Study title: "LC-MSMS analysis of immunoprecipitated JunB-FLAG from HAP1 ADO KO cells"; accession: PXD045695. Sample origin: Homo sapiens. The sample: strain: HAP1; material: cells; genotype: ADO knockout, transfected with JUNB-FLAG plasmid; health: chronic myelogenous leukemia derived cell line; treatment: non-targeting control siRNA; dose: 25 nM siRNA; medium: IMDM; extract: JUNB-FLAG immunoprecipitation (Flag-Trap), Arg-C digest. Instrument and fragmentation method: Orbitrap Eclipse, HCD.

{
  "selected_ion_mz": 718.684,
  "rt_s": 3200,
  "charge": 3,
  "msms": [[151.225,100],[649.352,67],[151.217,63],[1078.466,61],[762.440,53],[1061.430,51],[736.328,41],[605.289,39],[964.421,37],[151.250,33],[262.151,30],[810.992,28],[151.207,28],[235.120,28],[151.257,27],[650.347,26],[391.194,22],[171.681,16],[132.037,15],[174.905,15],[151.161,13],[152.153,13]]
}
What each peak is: 235.12 -> b(2) | 262.15 -> y(2) | 391.19 -> y(3) | 605.29 -> y(5) | 649.35 -> b(6) | 736.33 -> y(6) | 762.44 -> b(7) | 964.42 -> y(8) | 1061.43 -> y(9)-17 | 1078.47 -> y(9)
Leading candidate: PHLAMVLSNLNNNMDVESR
ID confidence: very strong
Modifications: none; Molecular formula: C89H148N28O30S2; Monoisotopic mass: 2153.0358 Da; Explained intensity: 53%; Backbone bonds with an ion: 9 of 18; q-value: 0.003; Species: Homo sapiens; Neutral mass: 2153.030 Da